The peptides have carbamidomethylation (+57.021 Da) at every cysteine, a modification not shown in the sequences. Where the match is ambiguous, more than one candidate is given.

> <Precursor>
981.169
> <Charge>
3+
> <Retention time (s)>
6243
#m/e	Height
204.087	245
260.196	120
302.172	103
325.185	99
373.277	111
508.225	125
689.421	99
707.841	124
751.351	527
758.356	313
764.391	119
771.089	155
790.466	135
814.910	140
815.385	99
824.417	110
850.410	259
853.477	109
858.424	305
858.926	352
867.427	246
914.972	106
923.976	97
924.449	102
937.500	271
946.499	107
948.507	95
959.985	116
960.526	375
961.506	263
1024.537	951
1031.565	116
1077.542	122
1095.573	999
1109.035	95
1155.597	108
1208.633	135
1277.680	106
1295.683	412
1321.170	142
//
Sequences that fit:
- SLTPGQEHPPPASSFLSLASM(+15.99)TSSAALLK - 0.90
Formula: C129H209N33O43S; Theoretical neutral mass: 2940.4903 Da; Intensity explained: 64%; Species: Homo sapiens; Measured neutral mass: 2940.485 Da
Assignments:
y11+	1095.573
y10+	1024.537
y13+	1295.683
b17-NH3++	858.926
b15-H2O++	758.356
b17-H2O++	858.424
y9+	937.500
b8+	850.410
b17++	867.427
b16-H2O++	814.910
y12+	1208.633
y8+	790.466
y11-H2O+	1077.542
y2+	260.196
y3+	373.277
b18-H2O++	914.972
y13-H2O+	1277.680
b3+	302.172
y7+	689.421
b16-NH3++	815.385
b18++	923.976

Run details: The sample derives from Homo sapiens. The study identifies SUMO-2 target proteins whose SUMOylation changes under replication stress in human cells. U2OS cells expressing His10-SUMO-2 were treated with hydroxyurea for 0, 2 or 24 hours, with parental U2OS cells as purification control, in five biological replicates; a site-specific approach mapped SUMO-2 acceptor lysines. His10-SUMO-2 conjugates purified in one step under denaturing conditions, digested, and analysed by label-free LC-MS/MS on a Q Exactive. Sample conditions: strain: U2OS; treatment: hydroxyurea; time: 2 h; extract: His10-SUMO-2 conjugate purification (denaturing). The peptides come from proteins digested with trypsin. Fragment ions were generated by HCD.